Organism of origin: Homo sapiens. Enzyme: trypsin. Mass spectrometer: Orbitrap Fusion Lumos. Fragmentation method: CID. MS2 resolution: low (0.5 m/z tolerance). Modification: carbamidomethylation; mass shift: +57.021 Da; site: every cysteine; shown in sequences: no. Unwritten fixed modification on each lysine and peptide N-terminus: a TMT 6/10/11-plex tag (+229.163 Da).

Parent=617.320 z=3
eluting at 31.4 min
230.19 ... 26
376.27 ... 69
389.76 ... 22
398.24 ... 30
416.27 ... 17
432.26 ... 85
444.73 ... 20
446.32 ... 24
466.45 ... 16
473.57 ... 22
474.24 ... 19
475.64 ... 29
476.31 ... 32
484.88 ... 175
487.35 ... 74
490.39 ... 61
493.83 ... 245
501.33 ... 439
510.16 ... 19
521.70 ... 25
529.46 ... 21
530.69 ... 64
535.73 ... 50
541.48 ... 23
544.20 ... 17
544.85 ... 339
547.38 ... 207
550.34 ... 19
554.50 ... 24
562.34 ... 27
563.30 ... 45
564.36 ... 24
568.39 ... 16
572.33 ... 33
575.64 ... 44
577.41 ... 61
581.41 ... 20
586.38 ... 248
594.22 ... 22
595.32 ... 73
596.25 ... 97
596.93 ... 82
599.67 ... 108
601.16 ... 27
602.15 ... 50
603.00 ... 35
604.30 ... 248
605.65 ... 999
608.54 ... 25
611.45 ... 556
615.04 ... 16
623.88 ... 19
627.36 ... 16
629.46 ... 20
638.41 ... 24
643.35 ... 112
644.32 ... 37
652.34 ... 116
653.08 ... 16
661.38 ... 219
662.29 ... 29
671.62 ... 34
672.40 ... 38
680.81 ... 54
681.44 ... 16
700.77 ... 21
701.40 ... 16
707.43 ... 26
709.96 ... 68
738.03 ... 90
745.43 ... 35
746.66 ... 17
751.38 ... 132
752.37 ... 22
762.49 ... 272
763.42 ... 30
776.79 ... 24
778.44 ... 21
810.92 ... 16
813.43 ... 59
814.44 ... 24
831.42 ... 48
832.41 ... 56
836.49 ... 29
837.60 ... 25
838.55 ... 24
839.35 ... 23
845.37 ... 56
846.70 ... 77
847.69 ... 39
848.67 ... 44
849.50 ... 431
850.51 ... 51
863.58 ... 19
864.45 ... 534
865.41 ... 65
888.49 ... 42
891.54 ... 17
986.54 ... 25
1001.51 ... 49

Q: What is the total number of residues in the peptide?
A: The peptide is 13 residues long.

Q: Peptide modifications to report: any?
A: Nope.

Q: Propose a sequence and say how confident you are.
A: SDGDFLHSTNGNK
Reliability: firm

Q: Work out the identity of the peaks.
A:
parent-H2O^3	611.45
b_6	864.45
b_7^2	501.33
y_6	849.50
b_8^2	544.85
y_5	762.49
b_9-H2O^2 or b_4-H2O	586.38
b_4	604.30
y_7^2	493.83
y_4	661.38
y_3	547.38
y_7-H2O^2	484.88
b_5	751.38
b_10^2	652.34
b_10-H2O^2 or y_4-H2O	643.35
b_12^2	738.03
b_2	432.26
b_9^2	595.32
y_1	376.27
y_11^2	709.96
b_6 iso1	865.41
y_2	490.39
y_6 iso1	850.51
b_7	1001.51
y_5-NH3	745.43
y_5 iso1	763.42
y_4 iso1	662.29
y_7	986.54
b_5 iso1	752.37